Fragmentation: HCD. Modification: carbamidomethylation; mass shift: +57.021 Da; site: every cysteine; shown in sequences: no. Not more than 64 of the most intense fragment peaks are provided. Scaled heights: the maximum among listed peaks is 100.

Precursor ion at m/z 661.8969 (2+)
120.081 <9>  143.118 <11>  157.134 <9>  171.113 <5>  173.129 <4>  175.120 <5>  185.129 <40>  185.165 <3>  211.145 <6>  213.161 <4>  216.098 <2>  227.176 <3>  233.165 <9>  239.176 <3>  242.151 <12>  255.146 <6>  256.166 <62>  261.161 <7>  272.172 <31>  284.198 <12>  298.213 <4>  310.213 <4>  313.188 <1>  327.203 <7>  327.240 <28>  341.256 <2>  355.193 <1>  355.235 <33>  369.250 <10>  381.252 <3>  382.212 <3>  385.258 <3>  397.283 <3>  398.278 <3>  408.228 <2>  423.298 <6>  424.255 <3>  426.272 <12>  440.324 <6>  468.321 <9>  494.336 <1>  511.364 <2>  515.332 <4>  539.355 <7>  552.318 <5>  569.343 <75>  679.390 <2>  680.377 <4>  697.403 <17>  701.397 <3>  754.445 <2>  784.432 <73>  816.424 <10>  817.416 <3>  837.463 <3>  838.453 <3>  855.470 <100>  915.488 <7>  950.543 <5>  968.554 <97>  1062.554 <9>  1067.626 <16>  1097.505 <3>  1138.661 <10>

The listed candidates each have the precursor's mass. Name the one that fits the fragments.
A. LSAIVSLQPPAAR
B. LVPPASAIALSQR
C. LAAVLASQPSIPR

Selected: C, LAAVLASQPSIPR. For the b and y ions, the match counts are 1 for A, 3 for B and 16 for C.

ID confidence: confident, 99%
Assignments: int AV-28 (143.12), a(2) (157.13), int AV (171.11), y(1) (175.12), b(2) (185.13), int VL-28 (185.17), int IP (211.15), int VL (213.16), int SQ (216.10), int AAV (242.15), y(2)-17 (255.15), b(3) (256.17), y(2) (272.17), int AVL (284.20), a(4) (327.24), b(4) (355.24), y(3) (385.26), a(5) (440.32), b(5) (468.32), a(6) (511.36), b(6) (539.36), y(5)-17 (552.32), y(5) (569.34), y(6)-18 (679.39), y(6)-17 (680.38), y(6) (697.40), b(8) (754.45), y(7) (784.43), y(8)-18 (837.46), y(8) (855.47), y(9)-18 (950.54), y(9) (968.55), y(10) (1067.63), y(11) (1138.66)